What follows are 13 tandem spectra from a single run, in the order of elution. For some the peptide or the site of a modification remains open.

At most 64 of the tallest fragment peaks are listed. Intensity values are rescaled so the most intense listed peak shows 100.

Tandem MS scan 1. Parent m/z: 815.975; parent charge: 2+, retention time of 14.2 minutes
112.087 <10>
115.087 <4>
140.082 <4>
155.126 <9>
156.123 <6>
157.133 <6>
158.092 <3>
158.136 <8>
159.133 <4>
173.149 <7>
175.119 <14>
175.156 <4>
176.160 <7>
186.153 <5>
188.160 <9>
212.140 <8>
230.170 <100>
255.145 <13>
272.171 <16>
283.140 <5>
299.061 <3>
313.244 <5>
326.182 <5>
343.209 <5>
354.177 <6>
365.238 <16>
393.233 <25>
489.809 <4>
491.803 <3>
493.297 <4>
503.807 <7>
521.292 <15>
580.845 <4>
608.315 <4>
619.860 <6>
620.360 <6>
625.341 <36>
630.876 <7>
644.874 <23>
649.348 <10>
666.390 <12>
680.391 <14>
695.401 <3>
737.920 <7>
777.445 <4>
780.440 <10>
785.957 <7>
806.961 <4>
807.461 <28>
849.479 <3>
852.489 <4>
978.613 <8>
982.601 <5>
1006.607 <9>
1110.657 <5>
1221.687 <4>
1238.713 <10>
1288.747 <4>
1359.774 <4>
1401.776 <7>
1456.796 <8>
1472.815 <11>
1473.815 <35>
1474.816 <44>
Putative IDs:
1. (tmt)-YQQK(tmt)PGQAPR - very strong
Cleavage: one end was not made by the enzyme
Peak annotations: 112.087 imm R-NH3, 158.092 y1-NH3, 175.119 y1, 230.170 intact tag, 255.145 y2-NH3, 272.171 y2, 283.140 int. PGQ, 326.182 y3-NH3, 343.209 y3, 354.177 int. PGQA, 365.238 a1, 393.233 b1, 491.803 y7++, 493.297 a2, 521.292 b2, 580.845 b6++, 608.315 y6-NH3, 619.860 y9++, 620.360 y9++ isotope, 625.341 y6, 644.874 b7++, 649.348 b3, 680.391 b8++, 806.961 precursor-H2O++, 807.461 precursor-NH3++, 978.613 a4, 982.601 y7, 1006.607 b4, 1110.657 y8, 1221.687 y9-NH3, 1238.713 y9, 1288.747 b7, 1359.774 b8

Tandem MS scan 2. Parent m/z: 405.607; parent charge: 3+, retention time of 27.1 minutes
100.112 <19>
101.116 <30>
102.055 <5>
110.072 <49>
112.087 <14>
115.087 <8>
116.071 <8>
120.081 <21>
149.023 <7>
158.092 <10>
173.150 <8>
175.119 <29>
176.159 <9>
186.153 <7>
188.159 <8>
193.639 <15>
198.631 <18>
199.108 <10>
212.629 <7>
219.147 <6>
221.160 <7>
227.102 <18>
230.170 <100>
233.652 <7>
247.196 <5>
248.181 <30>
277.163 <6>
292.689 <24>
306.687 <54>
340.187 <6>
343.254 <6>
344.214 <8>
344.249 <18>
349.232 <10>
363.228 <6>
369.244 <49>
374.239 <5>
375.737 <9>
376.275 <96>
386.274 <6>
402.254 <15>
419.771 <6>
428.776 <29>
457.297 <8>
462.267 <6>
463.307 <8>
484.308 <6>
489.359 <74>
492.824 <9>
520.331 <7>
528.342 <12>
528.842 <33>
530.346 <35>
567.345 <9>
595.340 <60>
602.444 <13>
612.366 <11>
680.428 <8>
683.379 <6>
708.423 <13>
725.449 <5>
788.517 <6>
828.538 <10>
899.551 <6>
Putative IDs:
1. (tmt)-VPADLLK(tmt) at M+1 - strong
Peak annotations: 230.170 intact tag, 376.275 y1, 489.359 y2, 602.444 y3, 612.366 b4, 725.449 b5, 788.517 y5

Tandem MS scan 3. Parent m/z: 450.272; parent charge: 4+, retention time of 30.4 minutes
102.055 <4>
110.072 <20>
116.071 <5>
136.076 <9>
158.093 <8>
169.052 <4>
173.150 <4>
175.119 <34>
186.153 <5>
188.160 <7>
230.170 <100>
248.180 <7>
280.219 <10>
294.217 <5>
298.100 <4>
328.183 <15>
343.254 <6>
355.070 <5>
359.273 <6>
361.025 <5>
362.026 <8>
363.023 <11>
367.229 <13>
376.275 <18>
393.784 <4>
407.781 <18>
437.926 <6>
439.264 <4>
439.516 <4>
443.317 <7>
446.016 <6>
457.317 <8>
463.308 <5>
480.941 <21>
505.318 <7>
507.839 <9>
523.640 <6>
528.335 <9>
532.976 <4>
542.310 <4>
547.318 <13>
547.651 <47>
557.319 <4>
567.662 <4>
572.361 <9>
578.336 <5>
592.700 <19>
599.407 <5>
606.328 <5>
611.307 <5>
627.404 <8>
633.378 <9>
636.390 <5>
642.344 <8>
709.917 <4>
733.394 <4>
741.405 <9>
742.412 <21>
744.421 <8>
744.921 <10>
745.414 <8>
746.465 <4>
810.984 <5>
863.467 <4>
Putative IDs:
1. (tmt)-K(tmt)LNVTEQEK(tmt) with a sodium ion in place of a proton (+21.982 Da) (unlocalised) - weak
Peak annotations: 102.055 imm E, 230.170 intact tag, 294.217 b1++, 328.183 y3++, 376.275 y1, 407.781 b3++, 446.016 precursor-NH3++++, 457.317 b4++, 507.839 b5++, 572.361 b6++, 606.328 y8++, 636.390 b7++

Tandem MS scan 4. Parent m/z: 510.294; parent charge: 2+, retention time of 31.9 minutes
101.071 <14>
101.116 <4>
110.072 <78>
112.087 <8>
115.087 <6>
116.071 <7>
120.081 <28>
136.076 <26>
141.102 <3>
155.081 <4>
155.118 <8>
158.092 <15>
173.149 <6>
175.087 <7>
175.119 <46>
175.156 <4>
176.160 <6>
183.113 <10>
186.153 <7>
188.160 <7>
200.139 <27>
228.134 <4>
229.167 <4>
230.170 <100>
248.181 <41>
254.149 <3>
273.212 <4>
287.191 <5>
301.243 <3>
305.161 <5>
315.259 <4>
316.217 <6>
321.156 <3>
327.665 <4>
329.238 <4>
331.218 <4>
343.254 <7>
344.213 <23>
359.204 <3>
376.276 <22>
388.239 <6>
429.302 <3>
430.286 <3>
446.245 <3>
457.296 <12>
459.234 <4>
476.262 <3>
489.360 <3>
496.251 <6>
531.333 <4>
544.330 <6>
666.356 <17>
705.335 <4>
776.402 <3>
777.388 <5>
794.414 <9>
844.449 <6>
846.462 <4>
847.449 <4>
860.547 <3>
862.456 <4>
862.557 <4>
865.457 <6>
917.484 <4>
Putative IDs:
1. (tmt)-GTPAMRR at M+2 - very weak
2. (tmt)-GGDEVRR at M+2 - very weak
The fragments do not clearly separate these candidates.
Peak annotations, taking the likeliest candidate: 112.087 imm R-NH3, 158.092 y1-NH3, 175.119 y1, 230.170 intact tag, 287.191 b1, 331.218 y2, 388.239 b2, 457.296 a3

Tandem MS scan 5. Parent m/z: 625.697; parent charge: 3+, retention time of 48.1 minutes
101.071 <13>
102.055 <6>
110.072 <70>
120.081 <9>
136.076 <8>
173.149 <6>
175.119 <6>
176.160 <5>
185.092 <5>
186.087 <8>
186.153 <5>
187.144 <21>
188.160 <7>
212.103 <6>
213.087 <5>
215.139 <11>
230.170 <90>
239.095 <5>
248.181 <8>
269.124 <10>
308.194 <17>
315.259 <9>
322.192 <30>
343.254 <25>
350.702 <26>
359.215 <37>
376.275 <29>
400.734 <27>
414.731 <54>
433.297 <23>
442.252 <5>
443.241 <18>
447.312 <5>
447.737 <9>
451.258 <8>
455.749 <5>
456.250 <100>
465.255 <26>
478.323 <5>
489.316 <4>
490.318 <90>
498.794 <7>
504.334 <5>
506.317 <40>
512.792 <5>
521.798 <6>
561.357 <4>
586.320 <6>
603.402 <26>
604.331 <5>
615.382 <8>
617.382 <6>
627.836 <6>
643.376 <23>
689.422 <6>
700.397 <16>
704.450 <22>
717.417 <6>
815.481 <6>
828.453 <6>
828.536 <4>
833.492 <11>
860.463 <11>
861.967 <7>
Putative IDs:
1. (tmt)-LYHGQTLETLGGK(tmt) - very strong
Cleavage: one end was not made by the enzyme
Peak annotations: 101.071 imm Q, 102.055 imm E, 110.072 imm H, 136.076 imm Y, 186.087 int. GQ, 187.144 int. TL-CO, 215.139 int. TL, 230.170 intact tag, 315.259 a1, 322.192 b3++, 343.254 b1, 350.702 b4++, 376.275 y1, 414.731 b5++, 433.297 y2, 456.250 b6-H2O++, 465.255 b6++, 478.323 a2, 490.318 y3, 506.317 b2, 512.792 b7-H2O++, 521.798 b7++, 586.320 b8++, 603.402 y4, 615.382 a3, 627.836 b9-H2O++, 643.376 b3, 700.397 b4, 704.450 y5, 815.481 y6-H2O, 828.453 b5, 833.492 y6

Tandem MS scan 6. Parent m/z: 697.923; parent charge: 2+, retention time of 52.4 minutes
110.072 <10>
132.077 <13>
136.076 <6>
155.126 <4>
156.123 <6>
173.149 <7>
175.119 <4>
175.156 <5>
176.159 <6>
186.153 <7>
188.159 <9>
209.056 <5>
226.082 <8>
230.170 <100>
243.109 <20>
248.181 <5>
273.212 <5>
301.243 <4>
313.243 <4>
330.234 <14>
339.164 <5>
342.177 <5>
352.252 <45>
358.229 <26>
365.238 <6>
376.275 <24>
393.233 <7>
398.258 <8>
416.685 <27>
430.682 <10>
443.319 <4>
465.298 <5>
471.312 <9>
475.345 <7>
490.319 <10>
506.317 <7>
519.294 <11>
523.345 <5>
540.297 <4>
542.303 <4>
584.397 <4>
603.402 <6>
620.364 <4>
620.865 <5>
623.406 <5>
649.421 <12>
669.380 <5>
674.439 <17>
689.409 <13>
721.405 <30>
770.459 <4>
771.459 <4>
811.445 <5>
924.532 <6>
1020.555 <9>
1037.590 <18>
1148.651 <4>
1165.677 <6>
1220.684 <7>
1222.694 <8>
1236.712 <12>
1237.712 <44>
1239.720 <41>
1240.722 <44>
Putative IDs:
1. (tmt)-QIIDAINK(tmt) plus a sodium ion in place of a proton (+21.982 Da), site not determined - strong
Peak annotations: 230.170 intact tag, 330.234 a1, 358.229 b1, 376.275 y1, 443.319 a2, 471.312 b2, 490.319 y2, 584.397 b3, 603.402 y3, 674.439 y4, 689.409 precursor-NH3++, 721.405 b4, 811.445 y5, 924.532 y6

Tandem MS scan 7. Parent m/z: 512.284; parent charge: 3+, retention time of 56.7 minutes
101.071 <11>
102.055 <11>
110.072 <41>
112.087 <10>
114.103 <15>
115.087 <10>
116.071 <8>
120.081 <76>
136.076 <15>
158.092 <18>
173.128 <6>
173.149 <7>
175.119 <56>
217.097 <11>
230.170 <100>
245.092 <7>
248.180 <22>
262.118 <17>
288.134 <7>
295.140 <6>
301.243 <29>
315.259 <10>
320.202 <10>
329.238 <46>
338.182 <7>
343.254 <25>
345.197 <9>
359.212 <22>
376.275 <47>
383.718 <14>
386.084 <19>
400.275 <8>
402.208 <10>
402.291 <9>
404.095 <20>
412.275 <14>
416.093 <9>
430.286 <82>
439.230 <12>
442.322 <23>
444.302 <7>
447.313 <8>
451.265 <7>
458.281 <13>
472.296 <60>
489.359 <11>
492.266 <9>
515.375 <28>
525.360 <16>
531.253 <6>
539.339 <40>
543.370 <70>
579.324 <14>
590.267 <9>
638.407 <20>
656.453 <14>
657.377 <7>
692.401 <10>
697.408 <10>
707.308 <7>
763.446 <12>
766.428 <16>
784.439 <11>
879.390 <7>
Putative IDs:
1. (tmt)-LSIIATDH(ox)TYR - moderate
Peak annotations: 110.072 imm H, 112.087 imm R-NH3, 136.076 imm Y, 158.092 y1-NH3, 175.119 y1, 230.170 intact tag, 288.134 y4-NH3++, 315.259 a1, 338.182 y2, 343.254 b1, 402.291 a2, 412.275 b2-H2O, 430.286 b2, 439.230 y3, 515.375 a3, 525.360 b3-H2O, 543.370 b3, 656.453 b4, 707.308 y5, 879.390 y7

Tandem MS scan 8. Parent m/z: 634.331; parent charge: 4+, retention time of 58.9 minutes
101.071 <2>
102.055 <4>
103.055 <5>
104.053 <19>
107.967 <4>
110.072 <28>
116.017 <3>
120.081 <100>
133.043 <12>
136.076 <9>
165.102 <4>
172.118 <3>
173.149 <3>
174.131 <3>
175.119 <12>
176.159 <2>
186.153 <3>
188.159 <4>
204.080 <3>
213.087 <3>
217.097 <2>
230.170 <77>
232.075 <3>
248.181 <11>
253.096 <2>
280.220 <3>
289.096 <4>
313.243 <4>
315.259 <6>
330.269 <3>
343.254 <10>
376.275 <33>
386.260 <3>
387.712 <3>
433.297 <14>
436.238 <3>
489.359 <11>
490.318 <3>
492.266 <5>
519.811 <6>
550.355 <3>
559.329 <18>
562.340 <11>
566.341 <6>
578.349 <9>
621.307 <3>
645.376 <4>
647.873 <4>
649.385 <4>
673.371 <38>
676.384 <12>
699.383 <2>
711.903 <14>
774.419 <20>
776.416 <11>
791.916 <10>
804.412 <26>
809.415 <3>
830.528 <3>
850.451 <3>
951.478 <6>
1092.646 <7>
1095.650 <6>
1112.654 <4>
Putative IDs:
1. (tmt)-ITDNMFC(cam)AGYK(tmt)PDEGK(tmt) at M+1 - very strong
Peak annotations: 102.055 imm E, 104.053 imm M, 120.081 imm F, 133.043 imm C(cam), 136.076 imm Y, 204.080 int. C(cam)A-CO, 213.087 int. PD, 230.170 intact tag, 232.075 int. C(cam)A, 289.096 int. C(cam)AG, 315.259 a1, 343.254 b1, 376.275 y1, 387.712 y5++, 433.297 y2, 559.329 b3, 562.340 y3, 566.341 y6++, 578.349 int. GYK(tmt), 645.376 a4, 647.873 y7++, 649.385 int. AGYK(tmt), 673.371 b4, 676.384 y8++, 699.383 int. K(tmt)PDE, 711.903 y9++, 774.419 y5, 776.416 a5, 791.916 y10++, 804.412 b5, 951.478 b6

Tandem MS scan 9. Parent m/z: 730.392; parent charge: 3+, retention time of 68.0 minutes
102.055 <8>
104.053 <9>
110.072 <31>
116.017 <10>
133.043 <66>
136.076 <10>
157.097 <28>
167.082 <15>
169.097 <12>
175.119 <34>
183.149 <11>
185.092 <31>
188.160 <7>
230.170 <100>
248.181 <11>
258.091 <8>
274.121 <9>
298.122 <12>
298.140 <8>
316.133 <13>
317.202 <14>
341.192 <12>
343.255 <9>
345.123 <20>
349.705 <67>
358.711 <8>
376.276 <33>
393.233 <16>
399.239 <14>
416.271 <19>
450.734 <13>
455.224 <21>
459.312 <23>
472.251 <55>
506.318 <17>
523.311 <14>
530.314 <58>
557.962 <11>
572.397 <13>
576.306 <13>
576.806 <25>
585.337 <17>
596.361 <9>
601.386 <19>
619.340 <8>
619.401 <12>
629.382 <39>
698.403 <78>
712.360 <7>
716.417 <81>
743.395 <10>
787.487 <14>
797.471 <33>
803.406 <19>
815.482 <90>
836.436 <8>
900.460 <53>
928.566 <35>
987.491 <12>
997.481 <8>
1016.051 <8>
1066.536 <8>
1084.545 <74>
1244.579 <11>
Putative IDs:
1. (tmt)-SVNVSVIC(cam)P(ox)SPSMLPAER at M+1 - strong
Peak annotations: 102.055 imm E, 104.053 imm M, 133.043 imm C(cam), 157.097 int. SP-CO, 167.082 int. SP-H2O, 169.097 int. PA, 175.119 y1, 185.092 int. SP, 230.170 intact tag, 274.121 int. IC(cam), 298.122 int. PSM-H2O, 298.140 int. P(ox)SP, 316.133 int. PSM, 317.202 b1, 416.271 b2, 450.734 y8++, 455.224 y4-NH3, 472.251 y4, 530.314 b3, 585.337 y5, 601.386 a4, 629.382 b4, 698.403 b5-H2O, 716.417 b5, 787.487 a6, 797.471 b6-H2O, 803.406 y7, 815.482 b6, 900.460 y8, 928.566 b7, 987.491 y9

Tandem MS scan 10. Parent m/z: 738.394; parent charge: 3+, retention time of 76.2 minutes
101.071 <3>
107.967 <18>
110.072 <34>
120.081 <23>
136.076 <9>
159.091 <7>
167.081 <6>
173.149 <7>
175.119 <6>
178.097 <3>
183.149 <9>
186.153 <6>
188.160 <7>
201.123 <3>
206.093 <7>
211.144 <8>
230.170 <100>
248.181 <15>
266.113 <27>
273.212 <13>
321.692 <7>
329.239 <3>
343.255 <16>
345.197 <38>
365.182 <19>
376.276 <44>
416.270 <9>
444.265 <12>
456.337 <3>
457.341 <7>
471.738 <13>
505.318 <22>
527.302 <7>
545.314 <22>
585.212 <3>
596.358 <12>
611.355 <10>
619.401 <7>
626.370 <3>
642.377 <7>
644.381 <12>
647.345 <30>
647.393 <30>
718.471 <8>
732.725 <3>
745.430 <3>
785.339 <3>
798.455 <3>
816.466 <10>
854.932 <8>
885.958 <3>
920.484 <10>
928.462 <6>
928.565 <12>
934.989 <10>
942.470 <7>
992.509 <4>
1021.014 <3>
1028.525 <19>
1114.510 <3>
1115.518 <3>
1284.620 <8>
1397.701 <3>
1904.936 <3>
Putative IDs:
1. (tmt)-DVTVTAIGIGDMFHEK(tmt) with a sodium ion in place of a proton (+21.982 Da); the site is not settled - strong
Peak annotations: 110.072 imm H, 120.081 imm F, 230.170 intact tag, 321.692 y3++, 345.197 b1, 376.276 y1, 416.270 a2, 444.265 b2, 505.318 y2, 527.302 b3-H2O, 545.314 b3, 626.370 b4-H2O, 642.377 y3, 644.381 b4, 745.430 b5, 798.455 b6-H2O, 816.466 b6, 854.932 b14++, 920.484 y5, 934.989 y15++, 1114.510 y7, 1115.518 y7 isotope, 1284.620 y9, 1397.701 y10

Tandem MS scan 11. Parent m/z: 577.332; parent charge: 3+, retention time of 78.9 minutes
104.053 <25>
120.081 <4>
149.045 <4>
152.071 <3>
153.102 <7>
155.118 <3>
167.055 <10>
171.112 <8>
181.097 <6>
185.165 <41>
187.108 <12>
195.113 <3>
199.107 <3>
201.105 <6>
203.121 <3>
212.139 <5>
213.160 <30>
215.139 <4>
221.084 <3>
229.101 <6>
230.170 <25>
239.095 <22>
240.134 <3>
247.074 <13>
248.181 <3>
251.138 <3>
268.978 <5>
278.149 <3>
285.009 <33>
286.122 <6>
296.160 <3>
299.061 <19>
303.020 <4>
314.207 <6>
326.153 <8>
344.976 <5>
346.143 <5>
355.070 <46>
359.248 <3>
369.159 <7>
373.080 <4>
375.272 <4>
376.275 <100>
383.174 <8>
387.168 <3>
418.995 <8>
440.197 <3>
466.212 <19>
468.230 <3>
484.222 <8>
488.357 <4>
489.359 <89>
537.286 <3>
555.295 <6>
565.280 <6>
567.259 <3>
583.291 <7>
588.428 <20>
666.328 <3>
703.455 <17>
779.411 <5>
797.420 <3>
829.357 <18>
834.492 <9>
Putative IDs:
1. VLTPPMGTVMDVLK(tmt) - very strong
Peak annotations: 104.053 imm M, 171.112 int. TP-CO, 181.097 int. TP-H2O, 185.165 a2, 195.113 int. PP, 199.107 int. TP, 201.105 int. PM-CO, 213.160 b2, 215.139 int. LT, 229.101 int. PM, 230.170 intact tag, 247.074 int. MD, 278.149 int. TPP-H2O, 286.122 int. PMG, 296.160 int. TPP, 314.207 b3, 326.153 int. PPM, 346.143 int. VMD, 359.248 y1-NH3, 376.275 y1, 383.174 int. PPMG, 387.168 int. PMGT, 484.222 int. PPMGT, 489.359 y2, 583.291 int. PPMGTV, 588.428 y3, 703.455 y4, 779.411 b8-H2O, 797.420 b8, 834.492 y5

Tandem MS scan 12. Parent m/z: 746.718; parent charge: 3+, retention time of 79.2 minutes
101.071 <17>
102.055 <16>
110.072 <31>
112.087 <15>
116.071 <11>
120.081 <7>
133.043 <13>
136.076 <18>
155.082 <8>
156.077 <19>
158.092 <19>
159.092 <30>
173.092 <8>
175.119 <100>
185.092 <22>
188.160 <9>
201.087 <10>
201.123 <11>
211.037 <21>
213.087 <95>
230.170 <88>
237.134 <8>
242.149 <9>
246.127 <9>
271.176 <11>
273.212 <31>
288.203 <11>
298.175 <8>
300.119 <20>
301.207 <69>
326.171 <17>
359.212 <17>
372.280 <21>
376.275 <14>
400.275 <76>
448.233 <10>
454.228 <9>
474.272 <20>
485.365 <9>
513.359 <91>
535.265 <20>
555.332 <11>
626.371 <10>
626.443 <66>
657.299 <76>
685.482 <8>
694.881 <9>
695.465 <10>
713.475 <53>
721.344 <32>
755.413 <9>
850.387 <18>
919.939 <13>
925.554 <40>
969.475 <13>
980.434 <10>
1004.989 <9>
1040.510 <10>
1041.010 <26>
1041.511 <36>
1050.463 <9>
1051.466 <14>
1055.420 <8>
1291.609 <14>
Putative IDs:
1. (tmt)-AVLLSPDLQAEEWSC(cam)LR, carrying a sodium ion in place of a proton (+21.982 Da) at an undetermined site - strong
Peak annotations: 101.071 imm Q, 102.055 imm E, 112.087 imm R-NH3, 133.043 imm C(cam), 158.092 y1-NH3, 159.092 imm W, 173.092 int. AE-CO, 175.119 y1, 185.092 int. SP, 201.087 int. AE, 201.123 int. LS, 230.170 intact tag, 242.149 int. LQ, 271.176 y2-NH3, 273.212 a1, 288.203 y2, 298.175 int. LSP, 301.207 b1, 372.280 a2, 400.275 b2, 448.233 y3, 485.365 a3, 513.359 b3, 535.265 y4, 626.443 b4, 685.482 a5, 695.465 b5-H2O, 713.475 b5, 721.344 y5, 850.387 y6, 919.939 y15++, 969.475 y16++, 1050.463 y8, 1291.609 y10

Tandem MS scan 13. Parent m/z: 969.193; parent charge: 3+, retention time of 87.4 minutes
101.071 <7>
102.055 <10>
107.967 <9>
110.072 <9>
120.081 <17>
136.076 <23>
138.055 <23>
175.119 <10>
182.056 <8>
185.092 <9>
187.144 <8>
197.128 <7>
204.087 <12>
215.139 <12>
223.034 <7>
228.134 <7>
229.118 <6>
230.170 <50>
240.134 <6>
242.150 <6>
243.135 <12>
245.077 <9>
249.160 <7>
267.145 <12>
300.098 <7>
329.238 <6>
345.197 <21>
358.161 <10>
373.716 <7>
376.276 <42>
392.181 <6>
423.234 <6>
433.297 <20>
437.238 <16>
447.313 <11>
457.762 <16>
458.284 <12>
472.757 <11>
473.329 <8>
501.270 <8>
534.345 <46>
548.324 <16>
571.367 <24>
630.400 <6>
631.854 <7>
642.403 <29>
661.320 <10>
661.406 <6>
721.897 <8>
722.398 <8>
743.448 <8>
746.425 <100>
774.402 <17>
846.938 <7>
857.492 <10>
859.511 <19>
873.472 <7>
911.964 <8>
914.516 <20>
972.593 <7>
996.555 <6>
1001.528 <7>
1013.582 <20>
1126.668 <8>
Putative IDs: no confident match

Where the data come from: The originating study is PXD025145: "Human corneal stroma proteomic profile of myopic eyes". Organism: Homo sapiens. Recorded for this sample: run type: fraction series; material: corneal stroma tissue (surgical lenticule); clinical group: myopia; tmt channels: low myopia (3 pools) and high myopia (3 pools); fraction: fraction 11. The proteins were cleaved with trypsin. MS/MS on Q Exactive, fragmentation by HCD.